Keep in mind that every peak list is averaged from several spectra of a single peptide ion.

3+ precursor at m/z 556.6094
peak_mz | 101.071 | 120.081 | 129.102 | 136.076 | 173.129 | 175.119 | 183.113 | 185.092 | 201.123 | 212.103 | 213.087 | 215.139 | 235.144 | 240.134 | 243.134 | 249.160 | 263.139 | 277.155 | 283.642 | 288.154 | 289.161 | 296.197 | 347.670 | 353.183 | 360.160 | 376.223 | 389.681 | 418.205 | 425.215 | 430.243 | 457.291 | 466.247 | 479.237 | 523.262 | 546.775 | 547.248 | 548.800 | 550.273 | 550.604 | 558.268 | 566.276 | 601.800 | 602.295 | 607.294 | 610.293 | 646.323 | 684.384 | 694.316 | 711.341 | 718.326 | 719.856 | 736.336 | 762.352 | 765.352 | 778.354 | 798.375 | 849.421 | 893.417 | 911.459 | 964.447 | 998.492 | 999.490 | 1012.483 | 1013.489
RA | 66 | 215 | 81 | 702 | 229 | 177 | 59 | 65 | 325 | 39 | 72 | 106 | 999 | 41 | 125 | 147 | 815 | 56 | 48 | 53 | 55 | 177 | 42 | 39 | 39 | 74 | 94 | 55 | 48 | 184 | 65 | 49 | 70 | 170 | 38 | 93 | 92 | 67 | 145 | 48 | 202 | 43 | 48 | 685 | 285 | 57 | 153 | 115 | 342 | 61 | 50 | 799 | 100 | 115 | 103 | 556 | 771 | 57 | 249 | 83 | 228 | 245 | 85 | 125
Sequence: QTFAQKAQAFEQDR
Estimated probability: 99%
Molecular formula: C72H110N22O24
Bond coverage: 10 of 13
Protein: Chaperone protein Skp (skp, P0AEU7)
Fragment ions: {"101.071": "a1", "120.081": "F immonium", "175.119": "y1", "212.103": "b2-H2O", "213.087": "b2-NH3", "418.205": "y3", "546.775": "y9(2+)", "547.248": "y4", "550.604": "precursor-H2O(3+)", "558.268": "b5-H2O", "601.800": "y10-H2O(2+)", "602.295": "y10-NH3(2+)", "646.323": "y11(2+)", "694.316": "y5", "711.341": "y12-NH3(2+)", "719.856": "y12(2+)", "765.352": "y6", "893.417": "y7", "964.447": "y8"}

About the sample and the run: The material is from Escherichia coli. The spectra were recorded with HCD fragmentation.